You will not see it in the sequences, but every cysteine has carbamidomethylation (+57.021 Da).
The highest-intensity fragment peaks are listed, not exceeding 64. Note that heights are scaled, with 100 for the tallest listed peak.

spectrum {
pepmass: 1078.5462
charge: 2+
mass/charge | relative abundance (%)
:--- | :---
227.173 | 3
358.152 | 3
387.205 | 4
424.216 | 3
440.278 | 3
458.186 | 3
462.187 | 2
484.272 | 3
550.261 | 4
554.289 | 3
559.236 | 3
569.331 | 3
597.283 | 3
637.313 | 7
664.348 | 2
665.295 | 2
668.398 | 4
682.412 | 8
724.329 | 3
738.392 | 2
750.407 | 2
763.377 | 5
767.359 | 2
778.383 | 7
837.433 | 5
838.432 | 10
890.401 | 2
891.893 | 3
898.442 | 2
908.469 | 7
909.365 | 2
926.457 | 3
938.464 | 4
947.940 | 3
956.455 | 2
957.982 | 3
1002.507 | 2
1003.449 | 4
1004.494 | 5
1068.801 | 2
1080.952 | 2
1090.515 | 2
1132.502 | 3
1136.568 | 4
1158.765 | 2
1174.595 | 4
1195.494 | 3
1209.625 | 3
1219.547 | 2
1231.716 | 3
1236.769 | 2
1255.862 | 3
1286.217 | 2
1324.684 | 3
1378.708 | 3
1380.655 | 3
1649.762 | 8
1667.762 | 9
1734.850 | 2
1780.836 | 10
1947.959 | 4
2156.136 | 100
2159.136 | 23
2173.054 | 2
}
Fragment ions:
m/z 637.313: y_6
m/z 750.407: y_7 +L
m/z 837.433: y_8 +S
m/z 908.469: y_9 +A
m/z 1136.568: y_11 +DI
m/z 1378.708: y_13 +LE
m/z 227.173: b_2 +II
m/z 387.205: b_3 +C
m/z 550.261: b_4 +Y
m/z 778.383: b_6 +LD
m/z 1734.850: b_15
m/z 956.455: y_17-H2O++
m/z 1002.507: b_8-H2O
Putative IDs:
* IICYLDLEDIASLSQTSSK - 99%
Modified residues: only the fixed ones
Calculated mass: 2155.0719 Da
Explained intensity: 15%
Protein: F-box only protein 36 (Fbxo36, Q9CQ24)
Order not fixed by the main ion series: L5-D6, L7-E8, D9-I10, S14-Q15, T16-K19

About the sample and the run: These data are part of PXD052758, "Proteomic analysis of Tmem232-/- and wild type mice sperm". This sample is of Mus musculus origin. Conditions of this sample: material: sperm from caudal epididymis; time: 8 weeks old; multiplexed genotypes: Tmem232 knockout and wild type. Peptides were generated by digestion with trypsin. The mass spectrometer used for acquisition was timsTOF Pro. The software merged each recognised isotope cluster into one peak at charge 1.